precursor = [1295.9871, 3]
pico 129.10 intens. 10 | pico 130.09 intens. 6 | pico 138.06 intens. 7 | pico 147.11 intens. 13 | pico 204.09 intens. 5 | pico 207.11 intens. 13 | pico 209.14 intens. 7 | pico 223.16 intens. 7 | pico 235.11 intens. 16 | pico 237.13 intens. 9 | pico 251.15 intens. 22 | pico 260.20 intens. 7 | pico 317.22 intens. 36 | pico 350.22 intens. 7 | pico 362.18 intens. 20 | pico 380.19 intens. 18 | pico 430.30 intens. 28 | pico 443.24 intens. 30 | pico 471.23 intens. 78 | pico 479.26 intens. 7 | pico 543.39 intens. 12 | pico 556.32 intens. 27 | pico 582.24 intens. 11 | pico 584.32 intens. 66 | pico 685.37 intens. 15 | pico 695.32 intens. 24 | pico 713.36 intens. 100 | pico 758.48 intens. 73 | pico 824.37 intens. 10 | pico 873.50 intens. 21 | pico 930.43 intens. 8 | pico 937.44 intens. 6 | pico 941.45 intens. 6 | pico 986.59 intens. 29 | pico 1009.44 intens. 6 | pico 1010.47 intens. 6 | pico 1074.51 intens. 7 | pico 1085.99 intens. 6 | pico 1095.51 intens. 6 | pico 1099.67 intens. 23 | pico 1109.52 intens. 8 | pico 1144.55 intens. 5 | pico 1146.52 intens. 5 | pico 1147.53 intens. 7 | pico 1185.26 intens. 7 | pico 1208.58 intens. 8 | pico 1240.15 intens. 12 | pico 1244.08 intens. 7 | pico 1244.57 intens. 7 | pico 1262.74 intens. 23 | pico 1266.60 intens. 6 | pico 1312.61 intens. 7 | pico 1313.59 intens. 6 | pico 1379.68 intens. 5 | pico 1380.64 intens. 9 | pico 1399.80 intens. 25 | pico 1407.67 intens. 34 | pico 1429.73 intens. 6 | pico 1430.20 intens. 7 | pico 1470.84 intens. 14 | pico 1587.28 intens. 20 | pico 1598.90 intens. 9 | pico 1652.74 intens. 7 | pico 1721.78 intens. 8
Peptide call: SFVHLEPMSHELPC[+57.0215]GHTQTVQAHYILN[+0.9840]GGTLLGLK (almost certain, 99%)
Error: +1.4 ppm
Share of listed intensity explained: 85%
Bonds covered: 21 of 34
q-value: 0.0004
Source protein: Alpha-2-macroglobulin (A2M, P01023)
Neutral mass: 3884.939 Da
Order not fixed by the main ion series: S1-F2, V3-H4, P7-M8, H10-L12, P13-G15, H16-V20, G28-T30
Peak assignments:
m/z 129.10: y1-H2O
m/z 130.09: y1-NH3
m/z 147.11: y1
m/z 207.11: a2
m/z 209.14: VH-CO internal
m/z 223.16: HL-CO internal
m/z 235.11: b2
m/z 237.13: VH internal
m/z 251.15: HL internal
m/z 260.20: y2
m/z 317.22: y3
m/z 350.22: VHL internal
m/z 362.18: HLE-H2O internal
m/z 380.19: HLE internal
m/z 430.30: y4
m/z 443.24: a4
m/z 471.23: b4
m/z 479.26: VHLE internal
m/z 543.39: y5
m/z 556.32: a5
m/z 582.24: PMSHE internal
m/z 584.32: b5
m/z 685.37: a6
m/z 713.36: b6
m/z 758.48: y8
m/z 873.50: y9
m/z 941.45: b8
m/z 986.59: y10
m/z 1085.99: b19-H2O²⁺
m/z 1099.67: y11
m/z 1147.53: b10-H2O
m/z 1240.15: y23²⁺
m/z 1244.08: b22²⁺
m/z 1262.74: y12
m/z 1312.61: b23²⁺
m/z 1379.68: a12
m/z 1399.80: y13
m/z 1407.67: b12
m/z 1429.73: y26²⁺
m/z 1470.84: y14
m/z 1587.28: y29²⁺
m/z 1598.90: y15
m/z 1721.78: b15

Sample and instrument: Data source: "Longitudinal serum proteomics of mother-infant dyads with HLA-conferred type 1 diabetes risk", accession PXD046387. The sample is from Homo sapiens. enzyme=trypsin. For these measurements the instrument was Q Exactive HF and fragmentation was done by HCD.